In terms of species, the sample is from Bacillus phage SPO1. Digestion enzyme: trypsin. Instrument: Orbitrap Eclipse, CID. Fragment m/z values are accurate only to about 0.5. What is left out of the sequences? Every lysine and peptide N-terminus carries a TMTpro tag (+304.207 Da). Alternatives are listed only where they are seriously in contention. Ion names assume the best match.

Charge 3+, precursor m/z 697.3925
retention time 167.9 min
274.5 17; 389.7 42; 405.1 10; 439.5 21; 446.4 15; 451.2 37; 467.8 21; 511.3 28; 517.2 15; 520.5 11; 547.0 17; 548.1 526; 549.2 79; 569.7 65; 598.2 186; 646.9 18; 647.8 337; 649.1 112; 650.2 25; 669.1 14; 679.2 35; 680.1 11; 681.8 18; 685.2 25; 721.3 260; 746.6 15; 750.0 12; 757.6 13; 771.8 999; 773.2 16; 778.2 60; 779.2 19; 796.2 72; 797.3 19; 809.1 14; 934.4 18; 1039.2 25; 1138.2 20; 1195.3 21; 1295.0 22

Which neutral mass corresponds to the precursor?
The neutral mass is 2089.156 Da, from (m/z − 1.00728) × 3.

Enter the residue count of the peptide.
13 residues long.

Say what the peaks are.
[(451.2, "y1"), (548.1, "y2"), (649.1, "y3"), (796.2, "y4"), (1039.2, "b6"), (569.7, "b7^2+"), (1195.3, "b8"), (598.2, "b8^2+"), (647.8, "b9^2+"), (721.3, "b10^2+"), (771.8, "b11^2+"), (778.2, "y4-18"), (467.8, "y6-18^2+"), (511.3, "b6-18^2+"), (549.2, "y2 iso1"), (650.2, "y3 iso1"), (779.2, "y4-18 iso1"), (797.3, "y4 iso1")]

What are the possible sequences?
EFEVTEVGVFTPK (prob. 99%)

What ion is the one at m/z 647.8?
For m/z 647.8, the assignment is b9^2+: the first 9 residues (EFEVTEVGV), charge 2+.

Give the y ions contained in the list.
y1, y2, y3 and y4.

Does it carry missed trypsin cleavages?
Missed cleavages: none.

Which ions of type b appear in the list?
b6, b7, b8, b9, b10 and b11.